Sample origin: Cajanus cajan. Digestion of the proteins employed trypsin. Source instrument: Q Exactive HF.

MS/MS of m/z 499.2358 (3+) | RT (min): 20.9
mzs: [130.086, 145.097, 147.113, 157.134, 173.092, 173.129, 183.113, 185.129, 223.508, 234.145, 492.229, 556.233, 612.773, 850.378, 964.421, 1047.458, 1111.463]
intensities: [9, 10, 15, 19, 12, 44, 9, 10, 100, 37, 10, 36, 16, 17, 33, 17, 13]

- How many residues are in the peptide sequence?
  Length: 13 residues.

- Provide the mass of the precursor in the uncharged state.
  The value is 1494.686 Da, the product of (m/z − 1.00728) and 3.

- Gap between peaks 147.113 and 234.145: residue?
  With a residue mass of 87.032, serine (S) matches the gap of 87.032.

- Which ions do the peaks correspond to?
  y1 +K (147.113), y2 +S (234.145), y4 +EE (492.229), y7 +DKD (850.378), y8 +N (964.421), y9 +M[+15.9949] (1111.463), y9(2+) (556.233), y10(2+) +I (612.773), y1-17 (130.086), y3-18(2+) (173.092), y9-64 (1047.458), b2-18 (183.113), a2 (173.129), int. AI-28 (157.134), int. AI (185.129)

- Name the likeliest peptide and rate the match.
  VTAIM[+15.9949]NDKDEESK
Estimated confidence: 99%
Could also be: nothing close

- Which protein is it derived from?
  Elongation factor Tu (KK1_009425, A0A151TT81), residues 425 to 437.